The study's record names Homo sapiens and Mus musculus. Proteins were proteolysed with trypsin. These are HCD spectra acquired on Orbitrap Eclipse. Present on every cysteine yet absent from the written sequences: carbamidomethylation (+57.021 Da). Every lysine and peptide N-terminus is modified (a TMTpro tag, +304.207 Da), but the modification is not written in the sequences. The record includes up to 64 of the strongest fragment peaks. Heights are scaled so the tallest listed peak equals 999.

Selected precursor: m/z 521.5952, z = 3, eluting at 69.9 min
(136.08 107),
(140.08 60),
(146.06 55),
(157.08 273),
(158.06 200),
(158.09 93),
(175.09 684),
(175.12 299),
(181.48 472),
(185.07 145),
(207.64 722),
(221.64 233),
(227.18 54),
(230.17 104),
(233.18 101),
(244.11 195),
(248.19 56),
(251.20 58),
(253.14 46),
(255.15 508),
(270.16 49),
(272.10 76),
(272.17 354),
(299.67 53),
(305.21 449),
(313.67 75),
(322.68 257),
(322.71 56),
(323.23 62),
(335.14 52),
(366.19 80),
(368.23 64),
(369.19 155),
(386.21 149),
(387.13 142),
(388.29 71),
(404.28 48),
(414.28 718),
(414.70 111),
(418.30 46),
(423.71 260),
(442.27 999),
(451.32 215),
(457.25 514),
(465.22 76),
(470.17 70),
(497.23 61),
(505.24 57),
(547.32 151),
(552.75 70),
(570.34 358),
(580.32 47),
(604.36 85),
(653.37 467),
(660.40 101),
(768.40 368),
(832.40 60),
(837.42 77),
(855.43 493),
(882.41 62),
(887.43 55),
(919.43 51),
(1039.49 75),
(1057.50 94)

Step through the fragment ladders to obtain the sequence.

A neutral mass of 1561.764 Da follows from the precursor at m/z 521.5952 with charge 3+.

y ladder, starting at 19.018 for water plus a proton, read from the C-terminus:
y1 175.12: +156.10 = R
y2 272.17: +97.05 = P
y3 386.21: +114.04 = N
y4 457.25: +71.04 = A
y5 570.34: +113.09 = L/I
y7 832.40: +262.06 = a gap that could be D + M(+15.99)
y8 919.43: +87.03 = S
Intact peptide (MH+) less the final y ion: 643.34 = an open gap

From these steps alone: [gap 643.34]S[gap 262.06]LANPR. Read L as L or I.

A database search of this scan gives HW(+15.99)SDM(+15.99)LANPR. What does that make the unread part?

643.34 Da is (+304.21)-HW(+15.99), whose residues add up to 643.340.
262.06 Da is DM(+15.99), whose residues add up to 262.062.
Its calculated mass is 1561.763 Da, and the precursor gives 1561.764.

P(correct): 90%
Fragment matches: b1 442.27, a1 414.28, y4 457.25, y2-NH3 255.15, y8-CH4SO 855.43, y6-CH4SO 653.37, whole tag 305.21, y7-CH4SO 768.40, y5 570.34, y2 272.17, y1 175.12, b4^2 423.71, b2^2 322.68, b1^2 221.64, y3-NH3 369.19, y3 386.21, b4-H2O^2 414.70, y9-CH4SO 1057.50, y1-NH3 158.09, b3^2 366.19, b2-H2O^2 313.67, b5^2 497.23, y7 832.40, y8 919.43